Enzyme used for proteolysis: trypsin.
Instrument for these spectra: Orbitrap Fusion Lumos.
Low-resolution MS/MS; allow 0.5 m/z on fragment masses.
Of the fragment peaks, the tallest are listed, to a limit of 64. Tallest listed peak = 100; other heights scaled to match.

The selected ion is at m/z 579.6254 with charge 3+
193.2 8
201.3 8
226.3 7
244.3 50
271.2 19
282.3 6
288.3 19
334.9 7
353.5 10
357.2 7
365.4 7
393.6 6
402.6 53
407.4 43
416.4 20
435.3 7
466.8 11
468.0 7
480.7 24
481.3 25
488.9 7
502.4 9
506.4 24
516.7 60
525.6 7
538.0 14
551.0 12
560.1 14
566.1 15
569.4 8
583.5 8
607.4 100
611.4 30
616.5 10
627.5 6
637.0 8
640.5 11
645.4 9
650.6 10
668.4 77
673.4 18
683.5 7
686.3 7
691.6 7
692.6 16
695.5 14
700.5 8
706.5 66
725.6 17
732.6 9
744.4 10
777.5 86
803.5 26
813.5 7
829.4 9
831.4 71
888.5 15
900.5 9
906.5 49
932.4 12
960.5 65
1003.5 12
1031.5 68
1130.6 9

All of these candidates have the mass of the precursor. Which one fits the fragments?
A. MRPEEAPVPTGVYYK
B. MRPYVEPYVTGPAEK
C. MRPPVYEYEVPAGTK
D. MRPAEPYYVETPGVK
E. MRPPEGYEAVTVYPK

E
Totals of matched b and y ions: 7 for A, 6 for B, 6 for C, 5 for D and 24 for E.

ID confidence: high, 99%
Fragment ions: b3^2 193.2 | y2 244.3 | b2-17 271.2 | b2 288.3 | b6^2 334.9 | a3 357.2 | y3 407.4 | b7^2 416.4 | b8^2 480.7 | y4 506.4 | b9^2 516.7 | b10^2 566.1 | y5 607.4 | b5 611.4 | b11^2 616.5 | b6 668.4 | y6 706.5 | y13^2 725.6 | y7 777.5 | y14^2 803.5 | b7-18 813.5 | b7 831.4 | y8 906.5 | b8 960.5 | b9 1031.5 | b10 1130.6